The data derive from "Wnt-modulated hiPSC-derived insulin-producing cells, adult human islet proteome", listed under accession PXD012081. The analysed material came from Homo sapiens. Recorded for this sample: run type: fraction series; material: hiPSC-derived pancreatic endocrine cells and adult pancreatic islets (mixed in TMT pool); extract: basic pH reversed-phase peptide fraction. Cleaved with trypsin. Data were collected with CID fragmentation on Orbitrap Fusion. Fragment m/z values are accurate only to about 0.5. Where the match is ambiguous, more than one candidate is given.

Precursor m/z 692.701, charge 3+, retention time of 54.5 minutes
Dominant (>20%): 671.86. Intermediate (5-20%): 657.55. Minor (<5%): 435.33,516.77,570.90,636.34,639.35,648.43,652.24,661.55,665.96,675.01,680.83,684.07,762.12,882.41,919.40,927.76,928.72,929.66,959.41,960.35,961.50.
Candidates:
  (tmt)-METQSM(ox)YVSELK(tmt)R 0.30
  (tmt)-M(ox)ETQSMYVSELK(tmt)R 0.30
The doubt is over which residue is modified.
Neutral mass: 2075.081 Da
Marked peaks, assuming the first: nothing assigned